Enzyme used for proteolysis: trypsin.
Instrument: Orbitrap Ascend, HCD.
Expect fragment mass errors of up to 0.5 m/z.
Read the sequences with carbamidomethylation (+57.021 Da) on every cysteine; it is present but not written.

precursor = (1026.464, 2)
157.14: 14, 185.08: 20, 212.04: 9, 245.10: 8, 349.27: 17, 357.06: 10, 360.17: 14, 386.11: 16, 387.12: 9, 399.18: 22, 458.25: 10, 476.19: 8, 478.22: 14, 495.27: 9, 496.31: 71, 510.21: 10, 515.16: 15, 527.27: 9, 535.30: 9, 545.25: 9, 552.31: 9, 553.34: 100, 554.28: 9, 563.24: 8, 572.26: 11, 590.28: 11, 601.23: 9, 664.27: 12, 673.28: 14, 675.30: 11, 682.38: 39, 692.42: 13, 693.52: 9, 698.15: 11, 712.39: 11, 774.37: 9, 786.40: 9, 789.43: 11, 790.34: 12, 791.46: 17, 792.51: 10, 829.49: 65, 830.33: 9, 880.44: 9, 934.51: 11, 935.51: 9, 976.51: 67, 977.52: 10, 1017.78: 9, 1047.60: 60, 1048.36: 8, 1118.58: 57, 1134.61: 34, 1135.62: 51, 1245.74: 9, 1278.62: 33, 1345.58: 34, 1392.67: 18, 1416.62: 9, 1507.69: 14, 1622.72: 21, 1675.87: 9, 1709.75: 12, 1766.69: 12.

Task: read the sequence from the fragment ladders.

The precursor appears at m/z 1026.464 with charge 2+; its neutral mass is 2050.913 Da.

In the y series, reading runs from the C-terminus and begins at water plus a proton (19.018):
y(n) 399.18: +380.16 = residues not identified by this step
y(n) 496.31: +97.13 = P
y(n) 553.34: +57.03 = G
y(n) 682.38: +129.04 = E
y(n) 829.49: +147.11 = F
y(n) 976.51: +147.02 = F
y(n) 1047.60: +71.09 = A
y(n) 1118.58: +70.98 = A
y(n) 1278.62: +160.04 = C(+57.02)
y(n) 1392.67: +114.05 = N
y(n) 1507.69: +115.02 = D
y(n) 1622.72: +115.03 = D
y(n) 1709.75: +87.03 = S
y(n) 1766.69: +56.94 = G
Step from the final y ion to the whole peptide (MH+): 285.23 = a mass that would fit E + R, or V + W

b series, N-terminal residue first, counted from a proton (1.007):
b2 185.08: +184.07 = a mass that would fit A + L/I, or P + S
b(n) 545.25: +360.17 = residues not identified by this step
b(n) 774.37: +229.12 = a mass that would fit D + N, or K/Q + T

From b 185.08, y 1766.69 and the neutral mass: 101.16 = T

Result: [184.07]TGSDDNCAAFFEGP[380.16], incomplete where a mass is shown.

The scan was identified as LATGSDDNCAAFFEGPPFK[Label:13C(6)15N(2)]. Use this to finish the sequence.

184.07: LA, 184.121 by calculation
380.16: PFK[Label:13C(6)15N(2)], 380.230 by calculation
Its calculated mass is 2050.919 Da, and the precursor gives 2050.913.

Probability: 0.99
Fragment annotation:
ion	m/z
y5	553.34
y4	496.31
y8	976.51
y7	829.49
y9	1047.60
y10	1118.58
y6	682.38
y11	1278.62
y3	399.18
y14	1622.72
b2	185.08
y12	1392.67
y13	1507.69
a2	157.14
y4-H2O	478.22
y15	1709.75
y6-H2O	664.27
y16	1766.69
y17^2 or b9	934.51
y8 iso1	977.52
b6-H2O	527.27
b6	545.25
y7 iso1	830.33
b8	774.37
precursor-H2O^2	1017.78
y5-H2O	535.30
y5 iso1	554.28